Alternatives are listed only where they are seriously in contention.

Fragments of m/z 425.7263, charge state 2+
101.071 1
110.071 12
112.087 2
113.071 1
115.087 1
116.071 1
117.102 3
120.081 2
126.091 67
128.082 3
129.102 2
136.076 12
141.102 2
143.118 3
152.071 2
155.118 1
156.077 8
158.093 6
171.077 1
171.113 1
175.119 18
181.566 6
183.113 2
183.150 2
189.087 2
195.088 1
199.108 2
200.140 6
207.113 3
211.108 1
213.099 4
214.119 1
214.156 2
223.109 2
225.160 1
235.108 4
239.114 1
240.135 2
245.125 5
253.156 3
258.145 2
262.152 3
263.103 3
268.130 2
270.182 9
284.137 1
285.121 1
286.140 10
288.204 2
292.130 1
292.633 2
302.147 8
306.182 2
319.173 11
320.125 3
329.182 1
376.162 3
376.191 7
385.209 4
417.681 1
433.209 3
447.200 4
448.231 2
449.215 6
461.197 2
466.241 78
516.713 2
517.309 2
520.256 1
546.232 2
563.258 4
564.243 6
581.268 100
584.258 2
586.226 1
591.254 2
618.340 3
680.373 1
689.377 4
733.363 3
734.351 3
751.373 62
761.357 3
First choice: VK(+42.01)DFGSR, 99%
Elemental formula: C37H59N11O12; Calculated monoisotopic mass: 849.4345 Da; Precursor mass error: +4.2 ppm; Matched intensity: 76%; Source protein: DNA topoisomerase 2 (TOP2, P06786); Organism: Saccharomyces cerevisiae; Order not shown by the fragments: none
Matched peaks: y1+ at 175.119 | y2+ at 262.152 | y3+ at 319.173 | y4+ at 466.241 | y5+ at 581.268 | y6+ at 751.373 | y6++ at 376.191 | b2+ at 270.182 | b3+ at 385.209 | y1-NH3+ at 158.093 | y2-NH3+ at 245.125 | y3-NH3+ at 302.147 | y4-H2O+ at 448.231 | y4-NH3+ at 449.215 | y5-H2O+ at 563.258 | y5-NH3+ at 564.243 | y6-H2O+ at 733.363 | y6-NH3+ at 734.351 | b2-NH3+ at 253.156 | int(DF-CO) at 235.108 | int(K(+42.01)D-CO) at 258.145 | int(DF) at 263.103 | int(K(+42.01)D) at 286.140 | int(FGS) at 292.130 | int(DFG) at 320.125 | int(K(+42.01)DF) at 433.209 | Imm-R-NH3 at 112.087 | Imm-F at 120.081 | Imm-K(ac)-NH3 at 126.091 | Imm-K(ac) at 143.118

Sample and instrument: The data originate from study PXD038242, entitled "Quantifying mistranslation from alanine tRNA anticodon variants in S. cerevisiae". Species: Saccharomyces cerevisiae. The sample: material: cells; medium: medium lacking leucine and uracil. The peptides result from digestion with trypsin. MS/MS on Orbitrap Eclipse, fragmentation by HCD.